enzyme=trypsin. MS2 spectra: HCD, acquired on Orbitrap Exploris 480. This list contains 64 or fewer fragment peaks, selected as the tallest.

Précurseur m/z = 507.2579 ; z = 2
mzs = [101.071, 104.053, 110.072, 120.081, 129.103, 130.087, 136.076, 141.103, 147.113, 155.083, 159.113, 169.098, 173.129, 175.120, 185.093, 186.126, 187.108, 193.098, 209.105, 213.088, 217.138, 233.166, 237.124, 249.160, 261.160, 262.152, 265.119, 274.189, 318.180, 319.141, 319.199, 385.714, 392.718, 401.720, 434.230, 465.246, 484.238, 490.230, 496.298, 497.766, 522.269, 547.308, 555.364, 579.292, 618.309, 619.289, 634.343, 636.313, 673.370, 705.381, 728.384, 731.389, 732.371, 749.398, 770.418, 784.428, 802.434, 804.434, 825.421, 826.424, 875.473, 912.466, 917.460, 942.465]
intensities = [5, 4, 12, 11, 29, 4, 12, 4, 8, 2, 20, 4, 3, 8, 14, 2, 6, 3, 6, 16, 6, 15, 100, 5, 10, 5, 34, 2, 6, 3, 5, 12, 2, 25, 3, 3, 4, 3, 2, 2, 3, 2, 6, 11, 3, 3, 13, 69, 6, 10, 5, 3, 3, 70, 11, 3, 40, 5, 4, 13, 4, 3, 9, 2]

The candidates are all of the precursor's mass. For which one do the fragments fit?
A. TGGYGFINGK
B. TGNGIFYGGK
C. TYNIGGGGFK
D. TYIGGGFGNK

D
Per candidate, the matched b and y ions number 3 for A, 3 for B, 7 for C and 10 for D.

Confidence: 99%
Ions assigned:
  120.081 imm(F)
  129.103 y1-H2O
  130.087 y1-NH3
  136.076 imm(Y)
  147.113 y1
  237.124 a2
  261.160 y2
  265.119 b2
  318.180 y3
  319.141 internal-FGN
  465.246 y4
  522.269 y5
  579.292 y6
  619.289 y7-NH3
  636.313 y7
  732.371 y8-NH3
  749.398 y8
  912.466 y9